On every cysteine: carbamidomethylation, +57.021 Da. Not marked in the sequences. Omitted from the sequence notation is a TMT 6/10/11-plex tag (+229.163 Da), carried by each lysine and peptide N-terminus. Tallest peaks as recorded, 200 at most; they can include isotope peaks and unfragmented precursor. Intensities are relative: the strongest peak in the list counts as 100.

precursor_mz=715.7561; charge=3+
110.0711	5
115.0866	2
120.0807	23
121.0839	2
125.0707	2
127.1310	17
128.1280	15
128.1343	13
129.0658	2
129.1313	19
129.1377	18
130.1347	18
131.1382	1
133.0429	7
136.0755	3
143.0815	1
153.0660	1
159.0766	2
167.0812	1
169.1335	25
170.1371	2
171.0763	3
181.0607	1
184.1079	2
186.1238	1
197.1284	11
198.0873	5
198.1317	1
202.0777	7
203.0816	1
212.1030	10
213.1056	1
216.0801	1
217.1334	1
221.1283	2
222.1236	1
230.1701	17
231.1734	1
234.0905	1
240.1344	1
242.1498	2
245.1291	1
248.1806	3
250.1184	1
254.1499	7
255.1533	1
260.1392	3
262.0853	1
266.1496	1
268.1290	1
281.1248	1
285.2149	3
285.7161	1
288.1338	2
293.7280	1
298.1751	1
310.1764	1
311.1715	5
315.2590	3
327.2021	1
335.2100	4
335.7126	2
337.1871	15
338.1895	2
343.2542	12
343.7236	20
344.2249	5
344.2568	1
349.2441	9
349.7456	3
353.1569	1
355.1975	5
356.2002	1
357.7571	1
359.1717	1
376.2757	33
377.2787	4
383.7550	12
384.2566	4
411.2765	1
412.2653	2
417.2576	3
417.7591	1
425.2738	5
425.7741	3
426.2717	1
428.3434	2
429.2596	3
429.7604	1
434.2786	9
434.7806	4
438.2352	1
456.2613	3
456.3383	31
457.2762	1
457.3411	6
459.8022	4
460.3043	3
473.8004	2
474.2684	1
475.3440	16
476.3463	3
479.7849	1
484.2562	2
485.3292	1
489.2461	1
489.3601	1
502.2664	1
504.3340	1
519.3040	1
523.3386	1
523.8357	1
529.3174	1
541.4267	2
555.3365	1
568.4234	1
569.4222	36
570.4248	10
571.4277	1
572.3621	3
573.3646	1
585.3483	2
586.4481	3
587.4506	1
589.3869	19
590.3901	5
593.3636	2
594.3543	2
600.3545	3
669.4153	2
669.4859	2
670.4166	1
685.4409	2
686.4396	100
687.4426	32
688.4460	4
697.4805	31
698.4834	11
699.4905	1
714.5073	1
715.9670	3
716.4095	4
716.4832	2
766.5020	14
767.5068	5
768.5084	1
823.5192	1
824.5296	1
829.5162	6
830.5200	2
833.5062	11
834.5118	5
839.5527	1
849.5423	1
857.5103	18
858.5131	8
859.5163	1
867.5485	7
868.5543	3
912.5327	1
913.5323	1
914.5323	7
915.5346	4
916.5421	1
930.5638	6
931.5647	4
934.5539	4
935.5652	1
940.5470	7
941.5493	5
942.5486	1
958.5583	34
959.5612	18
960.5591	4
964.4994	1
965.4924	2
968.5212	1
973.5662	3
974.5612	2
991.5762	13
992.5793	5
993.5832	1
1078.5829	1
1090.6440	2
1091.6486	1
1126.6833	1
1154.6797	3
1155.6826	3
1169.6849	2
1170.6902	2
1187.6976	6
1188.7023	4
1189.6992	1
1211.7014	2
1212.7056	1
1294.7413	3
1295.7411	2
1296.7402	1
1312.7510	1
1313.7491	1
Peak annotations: 686.4396 [y(4)] | 569.4222 [b(3)] | 958.5583 [b(6)] | 376.2757 [y(1)] | 687.4426 [y(4) isotope] | 697.4805 [b(4)] | 456.3383 [b(2)] | 169.1335 [internal PV-CO] | 120.0807 [immonium F] | 343.7236 [y(4)(2+)] | 129.1313 [reporter] | 589.3869 [y(3)] | 129.1377 [reporter] | 130.1347 [reporter] | 857.5103 [b(5)] | 959.5612 [b(6) isotope] | 127.1310 [reporter] | 230.1701 [cleaved tag] | 475.3440 [y(2)] | 128.1280 [reporter] | 128.1343 [reporter] | 991.5762 [y(7)] | 343.2542 [b(1)] | 833.5062 [y(5)] | 698.4834 [b(4) isotope] | 197.1284 [internal PV] | 570.4248 [b(3) isotope] | 212.1030 [internal PN] | 858.5131 [b(5) isotope] | 940.5470 [b(6)-H2O] | 133.0429 [immonium C(cam)] | 254.1499 [internal PVG] | 457.3411 [b(2) isotope] | 930.5638 [a(6)] | 1187.6976 [y(9)] | 829.5162 [a(5)] | 311.1715 [internal PNV] | 355.1975 [internal TPVG] | 992.5793 [y(7) isotope] | 941.5493 [b(6)-H2O isotope] | 344.2249 [y(4)(2+) isotope] | 590.3901 [y(3) isotope] | 834.5118 [y(5) isotope] | 377.2787 [y(1) isotope] | 960.5591 [b(6) 2nd isotope] | 1188.7023 [y(9) isotope] | 335.2100 [y(4)-NH3(2+)] | 688.4460 [y(4) 2nd isotope] | 931.5647 [a(6) isotope] | 934.5539 [y(6)] | 973.5662 [y(7)-H2O] | 1154.6797 [b(8)] | 315.2590 [a(1)] | 476.3463 [y(2) isotope] | 572.3621 [y(3)-NH3] | 417.2576 [y(5)(2+)] | 1155.6826 [b(8) isotope] | 1294.7413 [b(10)-H2O] | 1295.7411 [b(10)-H2O isotope] | 541.4267 [a(3)] | 669.4859 [a(4)] | 830.5200 [a(5) isotope] | 669.4153 [y(4)-NH3] | 428.3434 [a(2)] | 1169.6849 [y(9)-H2O] | 170.1371 [internal PV-CO isotope] | 184.1079 [internal PN-CO] | 242.1498 [internal IQ] | 1170.6902 [y(9)-H2O isotope] | 1090.6440 [y(8)] | 974.5612 [y(7)-H2O isotope] | 1211.7014 [b(9)] | 121.0839 [immonium F isotope] | 335.7126 [y(4)-NH3(2+) isotope] | 594.3543 [y(9)(2+)] | 585.3483 [y(9)-H2O(2+)] | 159.0766 [internal GT] | 344.2568 [b(1) isotope] | 935.5652 [y(6) isotope] | 859.5163 [b(5) 2nd isotope] | 231.1734 [cleaved tag isotope] | 217.1334 [internal FP-CO] | 942.5486 [b(6)-H2O 2nd isotope] | 1126.6833 [a(8)] | 502.2664 [internal PVGTF] | 1313.7491 [b(10) isotope] | 262.0853 [internal CT] | 417.7591 [y(5)(2+) isotope] | 234.0905 [internal CT-CO] | 1091.6486 [y(8) isotope] | 1312.7510 [b(10)] | 993.5832 [y(7) 2nd isotope] | 699.4905 [b(4) 2nd isotope] | 298.1751 [internal TPV] | 245.1291 [internal FP] | 1189.6992 [y(9) 2nd isotope] | 670.4166 [y(4)-NH3 isotope] | 571.4277 [b(3) 2nd isotope] | 573.3646 [y(3)-NH3 isotope] | 255.1533 [internal PVG isotope] | 356.2002 [internal TPVG isotope] | 131.1382 [reporter] | 1212.7056 [b(9) isotope] | 198.1317 [internal PV isotope] | 213.1056 [internal PN isotope] | 359.1717 [internal FPN] | 1296.7402 [b(10)-H2O 2nd isotope]
Possible peptides:
1) IIIQCTPVGTFPNVK 0.99
Monoisotopic mass: 2144.2433 Da
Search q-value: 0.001
From protein: Shikimate dehydrogenase (EU348_14250, A0A411DPQ1)
Position in protein: 169-183
Precursor neutral mass: 2144.246 Da

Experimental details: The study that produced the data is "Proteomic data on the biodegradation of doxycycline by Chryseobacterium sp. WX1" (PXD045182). The sample was prepared from Chryseobacterium sp. P567. The sample: strain: WX1; material: cells; time: 24 h; medium: doxycycline degradation medium. The protease here was trypsin. Instrument: Orbitrap Exploris 480; fragmentation: HCD.